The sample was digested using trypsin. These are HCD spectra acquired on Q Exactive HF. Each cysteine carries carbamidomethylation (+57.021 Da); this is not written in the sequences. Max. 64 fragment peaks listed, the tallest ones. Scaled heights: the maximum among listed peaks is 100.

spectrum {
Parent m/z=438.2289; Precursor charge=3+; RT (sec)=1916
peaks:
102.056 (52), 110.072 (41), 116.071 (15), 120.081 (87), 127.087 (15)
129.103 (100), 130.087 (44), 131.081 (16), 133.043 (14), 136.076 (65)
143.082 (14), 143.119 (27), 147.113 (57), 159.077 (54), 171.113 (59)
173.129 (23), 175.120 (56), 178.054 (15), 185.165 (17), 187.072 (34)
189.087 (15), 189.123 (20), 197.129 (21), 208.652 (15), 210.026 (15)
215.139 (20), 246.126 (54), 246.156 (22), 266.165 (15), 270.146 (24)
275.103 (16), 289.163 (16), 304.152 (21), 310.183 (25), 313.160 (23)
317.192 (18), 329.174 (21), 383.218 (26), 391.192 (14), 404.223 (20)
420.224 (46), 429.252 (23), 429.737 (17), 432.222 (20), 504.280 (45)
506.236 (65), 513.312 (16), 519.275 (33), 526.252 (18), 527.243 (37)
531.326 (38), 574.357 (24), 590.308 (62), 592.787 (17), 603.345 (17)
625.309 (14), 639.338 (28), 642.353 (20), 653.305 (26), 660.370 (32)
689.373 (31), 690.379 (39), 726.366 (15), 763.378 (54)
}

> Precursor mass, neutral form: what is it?
1311.665 Da, which is the difference m/z − 1.00728 multiplied by 3.

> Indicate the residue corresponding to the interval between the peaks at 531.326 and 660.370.
The peaks are 129.044 apart, matching glutamate (E) with residue mass 129.043.

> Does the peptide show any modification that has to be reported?
None.

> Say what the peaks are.
m/z 129.103: y(1)-H2O
m/z 120.081: imm F
m/z 136.076: imm Y
m/z 506.236: b(4)
m/z 147.113: y(1)
m/z 102.056: imm E
m/z 130.087: y(1)-NH3
m/z 531.326: y(4)
m/z 527.243: b(8) 2+
m/z 660.370: y(5)
m/z 653.305: b(5)
m/z 432.222: parent-H2O 3+
m/z 642.353: y(5)-H2O
m/z 404.223: y(6) 2+
m/z 513.312: y(4)-H2O
m/z 266.165: y(4) 2+
m/z 208.652: y(3) 2+
m/z 625.309: a(5)

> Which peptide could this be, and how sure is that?
- YRGEFEDRLK [confident]